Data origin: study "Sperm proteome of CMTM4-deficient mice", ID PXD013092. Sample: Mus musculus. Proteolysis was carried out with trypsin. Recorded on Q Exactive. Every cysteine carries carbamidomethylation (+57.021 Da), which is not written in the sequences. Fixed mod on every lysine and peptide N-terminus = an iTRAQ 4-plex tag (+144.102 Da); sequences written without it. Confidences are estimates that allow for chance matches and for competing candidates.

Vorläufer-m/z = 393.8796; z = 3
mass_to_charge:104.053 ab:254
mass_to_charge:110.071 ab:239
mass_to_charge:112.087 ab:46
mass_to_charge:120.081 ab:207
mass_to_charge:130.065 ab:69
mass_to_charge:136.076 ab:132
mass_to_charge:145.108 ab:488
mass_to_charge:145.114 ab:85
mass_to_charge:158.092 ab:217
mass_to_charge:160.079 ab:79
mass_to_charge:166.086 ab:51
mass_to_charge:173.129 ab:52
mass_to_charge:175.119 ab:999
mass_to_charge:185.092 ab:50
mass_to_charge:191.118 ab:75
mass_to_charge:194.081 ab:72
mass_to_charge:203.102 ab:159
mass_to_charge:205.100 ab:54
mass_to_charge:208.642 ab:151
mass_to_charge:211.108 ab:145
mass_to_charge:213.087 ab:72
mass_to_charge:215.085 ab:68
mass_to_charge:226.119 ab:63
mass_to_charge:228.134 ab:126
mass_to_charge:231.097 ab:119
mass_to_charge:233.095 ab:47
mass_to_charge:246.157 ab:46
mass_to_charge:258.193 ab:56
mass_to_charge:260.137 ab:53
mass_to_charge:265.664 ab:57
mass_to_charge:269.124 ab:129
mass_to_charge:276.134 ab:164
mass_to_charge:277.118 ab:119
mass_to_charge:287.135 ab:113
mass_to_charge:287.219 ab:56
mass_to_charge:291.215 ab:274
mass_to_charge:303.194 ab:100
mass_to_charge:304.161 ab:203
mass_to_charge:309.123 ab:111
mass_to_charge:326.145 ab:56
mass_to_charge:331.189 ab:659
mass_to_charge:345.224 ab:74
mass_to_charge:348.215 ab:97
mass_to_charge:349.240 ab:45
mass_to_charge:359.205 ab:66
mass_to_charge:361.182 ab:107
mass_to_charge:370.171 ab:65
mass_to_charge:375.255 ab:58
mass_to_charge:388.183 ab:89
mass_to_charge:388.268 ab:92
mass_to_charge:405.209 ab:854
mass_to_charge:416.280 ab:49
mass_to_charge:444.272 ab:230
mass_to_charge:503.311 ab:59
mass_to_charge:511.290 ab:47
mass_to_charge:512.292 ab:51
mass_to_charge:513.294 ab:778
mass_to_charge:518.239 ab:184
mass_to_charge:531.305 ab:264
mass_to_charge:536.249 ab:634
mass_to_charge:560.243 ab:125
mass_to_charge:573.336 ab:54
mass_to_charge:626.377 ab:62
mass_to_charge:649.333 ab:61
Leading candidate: WISIMTER
Assignment confidence: 99%
Modifications: only the fixed ones; Molecular formula: C50[13C]3H86N13[15N]O14S; Bonds covered: 7 of 7; Source protein: Annexin A2 (Anxa2, P07356); Observed mass: 1178.617 Da; Order taken from the database: none
Annotated peaks:
imm M: 104.053
imm R-NH3: 112.087
cleaved tag: 145.108
y1-NH3+: 158.092
y1+: 175.119
internal-TE-CO: 203.102
internal-MT-CO: 205.100
internal-TE-H2O: 213.087
internal-MT-H2O: 215.085
internal-TE: 231.097
internal-MT: 233.095
y2-NH3+: 287.135
a1+: 303.194
y2+: 304.161
b1+: 331.189
y3-NH3+: 388.183
y3+: 405.209
a2+: 416.280
b2+: 444.272
a3+: 503.311
b3-H2O+: 513.294
y4-H2O+: 518.239
b3+: 531.305
y4+: 536.249
b4-H2O+: 626.377
y5+: 649.333